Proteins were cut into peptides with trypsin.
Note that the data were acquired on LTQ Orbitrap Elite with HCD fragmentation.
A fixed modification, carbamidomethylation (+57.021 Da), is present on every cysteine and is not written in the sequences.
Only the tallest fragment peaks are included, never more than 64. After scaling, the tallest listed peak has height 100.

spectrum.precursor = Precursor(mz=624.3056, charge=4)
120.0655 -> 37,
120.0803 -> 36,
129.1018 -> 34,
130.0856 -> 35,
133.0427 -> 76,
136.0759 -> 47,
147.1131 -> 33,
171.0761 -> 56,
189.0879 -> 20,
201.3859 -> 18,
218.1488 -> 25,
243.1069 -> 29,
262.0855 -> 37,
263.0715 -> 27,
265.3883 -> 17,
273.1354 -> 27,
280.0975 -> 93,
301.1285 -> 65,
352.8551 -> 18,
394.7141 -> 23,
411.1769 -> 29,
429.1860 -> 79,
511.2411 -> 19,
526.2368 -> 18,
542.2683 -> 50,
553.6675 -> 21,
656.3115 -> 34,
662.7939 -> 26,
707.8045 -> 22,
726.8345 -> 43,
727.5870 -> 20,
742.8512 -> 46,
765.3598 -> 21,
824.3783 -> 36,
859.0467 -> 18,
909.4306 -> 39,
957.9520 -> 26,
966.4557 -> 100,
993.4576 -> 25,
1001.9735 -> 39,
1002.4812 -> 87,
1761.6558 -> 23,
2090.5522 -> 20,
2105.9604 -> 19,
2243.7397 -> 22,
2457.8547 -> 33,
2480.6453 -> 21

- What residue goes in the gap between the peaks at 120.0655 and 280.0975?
  The difference is 160.0320, which corresponds to cysteine (C) with carbamidomethylation, residue mass 160.0306.

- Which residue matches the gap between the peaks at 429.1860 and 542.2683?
  For a gap of 113.0823, the match is leucine or isoleucine (L/I), with residue mass 113.0841.

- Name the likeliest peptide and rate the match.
  HYQINQQWERTYLGNALVCT [99%]

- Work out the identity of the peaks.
  * 120.0655 = y1
* 280.0975 = y2
* 301.1285 = b2
* 429.1860 = b3
* 542.2683 = b4
* 656.3115 = b5
* 742.8512 = b11++
* 824.3783 = b12++
* 909.4306 = b14++
* 966.4557 = b15++
* 1001.9735 = b16++
* 262.0855 = y2-H2O
* 993.4576 = y9-NH3
* 411.1769 = b3-H2O
* 957.9520 = b15-NH3++
* 273.1354 = a2
* 243.1069 = internal-NQ
* 133.0427 = imm. C(cam)
* 136.0759 = imm. Y
* 1002.4812 = b16++ iso1

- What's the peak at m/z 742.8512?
  The ion at m/z 742.8512 is b11++, corresponding to the first 11 residues (HYQINQQWERT), charge 2+.

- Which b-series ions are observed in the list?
  b2, b3, b4, b5, b11, b12, b14, b15 and b16.